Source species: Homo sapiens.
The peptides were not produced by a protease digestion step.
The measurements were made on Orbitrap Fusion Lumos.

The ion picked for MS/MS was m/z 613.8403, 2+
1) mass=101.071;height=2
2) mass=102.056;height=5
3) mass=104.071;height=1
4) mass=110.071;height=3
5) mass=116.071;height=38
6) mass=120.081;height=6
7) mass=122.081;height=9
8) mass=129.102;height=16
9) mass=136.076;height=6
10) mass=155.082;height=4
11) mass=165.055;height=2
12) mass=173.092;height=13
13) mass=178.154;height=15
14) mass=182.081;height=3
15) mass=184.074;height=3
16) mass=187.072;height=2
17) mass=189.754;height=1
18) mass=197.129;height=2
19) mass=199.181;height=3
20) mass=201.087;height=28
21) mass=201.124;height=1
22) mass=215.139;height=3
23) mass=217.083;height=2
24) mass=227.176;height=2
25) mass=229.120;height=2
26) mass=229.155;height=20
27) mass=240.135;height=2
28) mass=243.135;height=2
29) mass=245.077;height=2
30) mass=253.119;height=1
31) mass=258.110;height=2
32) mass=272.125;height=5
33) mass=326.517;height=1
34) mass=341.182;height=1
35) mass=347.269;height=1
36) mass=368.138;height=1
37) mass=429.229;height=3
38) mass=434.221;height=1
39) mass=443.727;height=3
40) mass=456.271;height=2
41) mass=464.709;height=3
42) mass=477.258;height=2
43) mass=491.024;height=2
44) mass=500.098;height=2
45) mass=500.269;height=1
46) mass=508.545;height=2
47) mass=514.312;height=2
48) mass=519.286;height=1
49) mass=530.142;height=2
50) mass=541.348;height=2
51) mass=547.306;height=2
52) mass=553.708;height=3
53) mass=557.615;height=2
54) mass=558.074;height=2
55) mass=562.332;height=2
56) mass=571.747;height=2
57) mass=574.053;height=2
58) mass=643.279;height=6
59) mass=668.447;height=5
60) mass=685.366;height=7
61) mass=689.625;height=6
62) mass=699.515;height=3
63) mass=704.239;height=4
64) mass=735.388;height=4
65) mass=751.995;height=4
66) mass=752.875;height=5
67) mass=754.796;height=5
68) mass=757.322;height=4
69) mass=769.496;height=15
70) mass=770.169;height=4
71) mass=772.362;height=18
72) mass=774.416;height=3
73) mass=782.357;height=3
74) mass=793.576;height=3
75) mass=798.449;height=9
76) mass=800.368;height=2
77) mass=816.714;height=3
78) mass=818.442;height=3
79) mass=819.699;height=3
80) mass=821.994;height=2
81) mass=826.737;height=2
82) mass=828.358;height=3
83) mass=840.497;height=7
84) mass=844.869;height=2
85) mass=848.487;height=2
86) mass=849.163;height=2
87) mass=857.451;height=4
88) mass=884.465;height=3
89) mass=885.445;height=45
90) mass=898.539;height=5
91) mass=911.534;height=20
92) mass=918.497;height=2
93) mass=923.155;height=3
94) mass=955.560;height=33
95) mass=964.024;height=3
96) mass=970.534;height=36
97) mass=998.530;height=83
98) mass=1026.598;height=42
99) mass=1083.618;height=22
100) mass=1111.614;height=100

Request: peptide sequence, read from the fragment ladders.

Since the precursor at m/z 613.8403 has charge 2+, its neutral mass is 1225.666 Da.

y ladder (C-terminus first), start = water + proton (19.018):
y1 116.071: +97.053 = P
y2 229.155: +113.084 = L/I
y 668.447: +439.292 = an open gap
y 769.496: +101.049 = T
y 898.539: +129.043 = E
y 955.560: +57.021 = G
y 1026.598: +71.038 = A
Remaining mass between the last y ion and MH+: 200.08 = a gap consistent with A + E, or C + P

b-ion series, N-terminus onward, starting at 1.007 (a proton):
b2 201.087: +200.080 = a gap consistent with A + E, or C + P
b3 272.125: +71.038 = A
b 772.362: +500.237 = an open gap
b 885.445: +113.083 = L/I
b 998.530: +113.085 = L/I
b 1111.614: +113.084 = L/I
From the final b ion to the full peptide (MH+, water subtracted): 97.05 = P

Across the two ladders, b 772.362 to the complement of y 668.447: 213.13 = a gap consistent with G + R, or N + V

So far the sequence reads {200.080}AGET{213.13}LLLP, with masses in place of the unread parts. L = Leu or Ile.

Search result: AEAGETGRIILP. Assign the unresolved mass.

The gap of 200.080 is AE, calculated 200.080.
The gap of 213.13 is GR, calculated 213.123.
The peptide's calculated mass is 1225.667 Da.

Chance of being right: 99%
Peak identities: 1111.614 -> b11; 998.530 -> b10; 885.445 -> b9; 1026.598 -> y10; 116.071 -> y1; 970.534 -> a10; 955.560 -> y9; 201.087 -> b2; 1083.618 -> a11; 229.155 -> y2; 772.362 -> b8; 769.496 -> y7; 173.092 -> a2; 272.125 -> b3; 898.539 -> y8; 102.056 -> E immonium; 668.447 -> y6; 857.451 -> a9; 199.181 -> internal II-CO; 187.072 -> internal GE; 227.176 -> internal II; 258.110 -> internal EAG; 547.306 -> b11-H2O 2+; 434.221 -> b9-H2O 2+